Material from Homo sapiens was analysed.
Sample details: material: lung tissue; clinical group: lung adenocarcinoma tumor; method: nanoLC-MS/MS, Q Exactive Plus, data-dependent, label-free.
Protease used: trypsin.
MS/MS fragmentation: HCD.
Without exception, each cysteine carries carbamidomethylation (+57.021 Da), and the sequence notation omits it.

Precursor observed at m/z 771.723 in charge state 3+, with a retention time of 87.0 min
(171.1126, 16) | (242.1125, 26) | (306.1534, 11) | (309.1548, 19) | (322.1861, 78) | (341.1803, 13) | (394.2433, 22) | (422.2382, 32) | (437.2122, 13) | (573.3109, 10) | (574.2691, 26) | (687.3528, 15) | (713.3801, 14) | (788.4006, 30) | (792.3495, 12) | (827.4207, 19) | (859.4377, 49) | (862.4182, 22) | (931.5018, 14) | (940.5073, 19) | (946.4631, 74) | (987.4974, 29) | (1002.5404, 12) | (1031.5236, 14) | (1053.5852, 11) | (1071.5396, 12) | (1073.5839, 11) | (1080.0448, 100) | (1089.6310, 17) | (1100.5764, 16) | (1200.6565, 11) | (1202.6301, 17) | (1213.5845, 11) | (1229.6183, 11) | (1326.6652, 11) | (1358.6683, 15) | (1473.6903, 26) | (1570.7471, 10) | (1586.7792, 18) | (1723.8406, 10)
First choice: GPPGLPAHLDEELQATLHDFR
Match probability: 0.99
Modified residues: none
Intensity explained: 77%
Peak identities: 171.1126: int(GL) | 306.1534: int(PAH) | 309.1548: b4 | 322.1861: y2 | 394.2433: a5 | 422.2382: b5 | 437.2122: y3 | 573.3109: int(PGLPAH) | 574.2691: y4 | 687.3528: y5 | 788.4006: y6 | 859.4377: y7 | 862.4182: y14 2+ | 946.4631: y16 2+ | 987.4974: y8 | 1031.5236: y18 2+ | 1071.5396: y19-NH3 2+ | 1080.0448: y19 2+ | 1100.5764: y9 | 1213.5845: b12 | 1229.6183: y10 | 1326.6652: b13 | 1358.6683: y11 | 1473.6903: y12 | 1586.7792: y13 | 1723.8406: y14